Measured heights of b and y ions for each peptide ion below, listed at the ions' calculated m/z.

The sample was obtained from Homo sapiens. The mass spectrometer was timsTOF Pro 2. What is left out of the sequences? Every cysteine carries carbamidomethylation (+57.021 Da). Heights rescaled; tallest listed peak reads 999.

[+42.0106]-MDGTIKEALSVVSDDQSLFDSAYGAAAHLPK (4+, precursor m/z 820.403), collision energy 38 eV
244.166 <508> "y2+"
289.085 <197> "b2+"
346.107 <414> "b3+"
357.250 <304> "y3+"
447.154 <354> "b4+"
494.309 <224> "y4+"
501.252 <418> "b9++"
544.768 <504> "b10++"
560.238 <448> "b5+"
565.346 <137> "y5+"
600.804 <418> "y12++"
636.383 <739> "y6+"
643.837 <237> "b12++"
674.338 <358> "y13++"
687.353 <391> "b13++"
707.420 <177> "y7+"
764.441 <307> "y8+"
774.396 <481> "y15++"
817.376 <234> "b7+"
838.426 <448> "y16++"
866.409 <254> "b16++"
888.413 <338> "b8+"
895.939 <685> "y17++"
909.925 <354> "b17++"
927.505 <267> "y9+"
953.453 <494> "y18++"
996.969 <999> "y19++"
998.542 <220> "y10+"
1001.497 <77> "b9+"
1046.503 <474> "y20++"
1085.574 <328> "y11+"
1088.529 <297> "b10+"
1096.037 <301> "y21++"
1139.553 <341> "y22++"
1187.598 <204> "b11+"
1200.601 <230> "y12+"
1286.666 <207> "b12+"
1347.669 <124> "y13+"
1460.753 <301> "y14+"

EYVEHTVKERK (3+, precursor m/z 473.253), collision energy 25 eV
449.267 <62> "y7++"
513.788 <805> "y8++"
560.352 <718> "y4+"
563.322 <999> "y9++"
636.323 <905> "b10++"
644.854 <837> "y10++"
659.420 <325> "y5+"
760.468 <712> "y6+"
986.494 <406> "b8+"

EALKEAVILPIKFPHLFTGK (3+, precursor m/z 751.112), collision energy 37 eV
305.182 <831> "y3+"
442.266 <999> "b4+"
452.250 <426> "y4+"
537.808 <426> "y9++"
565.334 <335> "y5+"
571.309 <943> "b5+"
589.363 <622> "b11++"
642.346 <629> "b6+"
642.877 <622> "y11++"
699.419 <782> "y12++"
702.393 <384> "y6+"
741.414 <650> "b7+"
755.961 <726> "y13++"
799.446 <426> "y7+"
841.014 <405> "y15++"
854.498 <803> "b8+"
905.535 <566> "y16++"
946.515 <517> "y8+"
967.582 <482> "b9+"
969.582 <587> "y17++"
1074.609 <314> "y9+"
1177.719 <349> "b11+"
1187.693 <761> "y10+"
1284.746 <440> "y11+"
1510.914 <328> "y13+"

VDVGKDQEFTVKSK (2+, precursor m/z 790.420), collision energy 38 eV
362.240 <154> "y3+"
499.287 <620> "b5+"
562.356 <335> "y5+"
709.424 <467> "y6+"
742.373 <483> "b7+"
838.467 <489> "y7+"
871.416 <631> "b8+"
966.525 <373> "y8+"
1081.552 <999> "y9+"
1346.695 <302> "b12+"

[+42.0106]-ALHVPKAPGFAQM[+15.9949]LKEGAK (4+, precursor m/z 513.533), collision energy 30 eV
364.198 <424> "b3+"
380.229 <243> "b7++"
404.214 <280> "y4+"
428.756 <278> "b8++"
463.266 <999> "b4+"
496.266 <278> "y9++"
530.801 <422> "b10++"
532.309 <254> "y5+"
560.319 <148> "b5+"
566.319 <313> "b11++"
569.800 <370> "y10++"
598.311 <563> "y11++"
630.348 <259> "b12++"
645.393 <181> "y6+"
646.837 <264> "y12++"
682.356 <283> "y13++"
688.414 <186> "b6+"
746.403 <127> "y14++"
759.451 <160> "b7+"
760.408 <160> "b14++"
792.428 <226> "y7+"
794.929 <198> "y15++"
856.504 <64> "b8+"
913.525 <200> "b9+"
920.487 <97> "y8+"
991.524 <210> "y9+"
1131.631 <85> "b11+"
1138.593 <54> "y10+"
1195.614 <66> "y11+"
1259.690 <59> "b12+"
1292.667 <120> "y12+"

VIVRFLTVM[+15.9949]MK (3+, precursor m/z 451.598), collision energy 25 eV
415.268 <516> "b7++"
521.283 <320> "y8++"
524.257 <570> "y4+"
570.817 <999> "y9++"
625.305 <461> "y5+"
627.359 <879> "y10++"
829.529 <277> "b7+"
885.457 <380> "y7+"

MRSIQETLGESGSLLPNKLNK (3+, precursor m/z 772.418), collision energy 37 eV
357.219 <655> "y6++"
374.240 <115> "y3+"
413.761 <688> "y7++"
508.763 <894> "b9++"
513.819 <488> "y9++"
573.285 <516> "b10++"
616.324 <473> "b5+"
616.378 <253> "y5+"
678.878 <602> "y13++"
688.827 <368> "b13++"
713.430 <999> "y6+"
735.420 <430> "y14++"
745.366 <291> "b6+"
826.515 <459> "y7+"
846.414 <401> "b7+"
850.438 <368> "b16++"
907.459 <129> "b17++"
939.599 <492> "y8+"
959.498 <272> "b8+"
971.507 <301> "b18++"
1016.519 <239> "b9+"
1026.631 <215> "y9+"
1085.070 <488> "b20++"
1145.562 <325> "b10+"
1170.684 <301> "y11+"
1289.615 <421> "b12+"
1356.748 <105> "y13+"
1376.647 <196> "b13+"

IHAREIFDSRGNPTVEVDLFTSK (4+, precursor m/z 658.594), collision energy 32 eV
241.634 <320> "y4++"
251.150 <231> "b2+"
304.169 <136> "b5++"
335.193 <341> "y3+"
355.690 <318> "y6++"
405.224 <384> "y7++"
434.245 <338> "b7++"
469.745 <231> "y8++"
482.261 <448> "y4+"
491.759 <347> "b8++"
519.279 <439> "y9++"
535.275 <58> "b9++"
595.345 <719> "y5+"
607.331 <251> "b5+"
613.325 <167> "b10++"
618.330 <355> "y11++"
641.836 <251> "b11++"
698.858 <762> "b12++"
710.372 <898> "y6+"
720.415 <173> "b6+"
781.912 <274> "y14++"
797.908 <999> "b14++"
809.440 <572> "y7+"
825.428 <378> "y15++"
847.442 <289> "b15++"
867.484 <193> "b7+"
882.942 <277> "y16++"
911.963 <482> "b16++"
938.483 <808> "y8+"
956.476 <274> "y17++"
961.498 <156> "b17++"
982.510 <294> "b8+"
1013.018 <188> "y18++"
1019.011 <612> "b18++"
1037.551 <473> "y9+"
1075.553 <626> "b19++"
1077.539 <26> "y19++"
1138.599 <179> "y10+"
1149.087 <300> "b20++"

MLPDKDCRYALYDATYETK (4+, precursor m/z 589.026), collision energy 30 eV
248.160 <280> "y2+"
321.161 <683> "y5++"
377.203 <517> "y3+"
457.212 <315> "b4+"
540.266 <324> "y4+"
585.307 <469> "b5+"
590.268 <793> "b9++"
625.786 <605> "b10++"
641.314 <618> "y5+"
682.328 <565> "b11++"
700.333 <346> "b6+"
712.351 <675> "y6+"
821.374 <999> "b13++"
827.378 <223> "y7+"
827.383 <557> "y13++"
856.892 <403> "b14++"
948.943 <359> "y15++"
990.441 <285> "y8+"
1006.457 <815> "y16++"
1103.526 <350> "y9+"
1179.529 <438> "b9+"